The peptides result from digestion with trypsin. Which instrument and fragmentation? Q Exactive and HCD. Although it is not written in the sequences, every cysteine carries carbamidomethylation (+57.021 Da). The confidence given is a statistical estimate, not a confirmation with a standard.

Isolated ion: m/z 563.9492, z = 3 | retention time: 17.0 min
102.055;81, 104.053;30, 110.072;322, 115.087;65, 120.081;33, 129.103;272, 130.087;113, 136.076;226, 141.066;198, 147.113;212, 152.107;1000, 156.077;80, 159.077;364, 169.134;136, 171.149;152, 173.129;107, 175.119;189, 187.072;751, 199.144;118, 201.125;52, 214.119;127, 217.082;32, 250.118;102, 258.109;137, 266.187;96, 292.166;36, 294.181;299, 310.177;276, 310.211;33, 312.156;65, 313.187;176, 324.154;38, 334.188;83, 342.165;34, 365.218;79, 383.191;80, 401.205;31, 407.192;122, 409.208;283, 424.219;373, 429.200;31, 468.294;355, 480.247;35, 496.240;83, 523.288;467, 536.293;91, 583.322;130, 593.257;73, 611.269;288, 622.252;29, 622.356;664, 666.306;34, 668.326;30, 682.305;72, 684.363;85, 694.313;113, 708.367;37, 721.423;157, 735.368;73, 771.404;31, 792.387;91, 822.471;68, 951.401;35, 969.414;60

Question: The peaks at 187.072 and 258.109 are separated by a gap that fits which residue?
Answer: The interval measures 71.037 and matches alanine (A), residue mass 71.037.

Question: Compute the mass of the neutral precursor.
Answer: The m/z less the proton mass (1.00728), all multiplied by 3, is 1688.826 Da.

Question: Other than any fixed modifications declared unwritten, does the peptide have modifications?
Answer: Yes, as follows: crotonylation on K5.

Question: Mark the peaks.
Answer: 147.113 is y1, 310.177 is y2, 424.219 is y3, 523.288 is y4, 622.356 is y5, 721.423 is y6, 822.471 is y7, 187.072 is b2, 258.109 is b3, 666.306 is b6, 969.414 is b9, 129.103 is y1-H2O, 130.087 is y1-NH3, 292.166 is y2-H2O, 407.192 is y3-NH3, 951.401 is b9-H2O, 159.077 is a2, 171.149 is internal VV-CO, 173.129 is internal TV-CO, 199.144 is internal VV, 201.125 is internal TV, 214.119 is internal VN, 217.082 is internal DT, 266.187 is internal PK[Crotonyl]-CO, 294.181 is internal PK[Crotonyl], 312.156 is internal K[Crotonyl]D, 313.187 is internal VVN, 365.218 is internal APK[Crotonyl], 409.208 is internal PK[Crotonyl]D, 480.247 is internal APK[Crotonyl]D, 496.240 is internal PK[Crotonyl]DS, 611.269 is internal PK[Crotonyl]DSD, 102.055 is E immonium, 136.076 is Y immonium

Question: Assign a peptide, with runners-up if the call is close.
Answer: GEAPK[Crotonyl]DSDTVVVNYK
Certainty: 99%

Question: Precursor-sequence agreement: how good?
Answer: m/z calculated: 563.9492. Resulting error: 0.0 ppm.

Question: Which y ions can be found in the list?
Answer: y1, y2, y3, y4, y5, y6 and y7.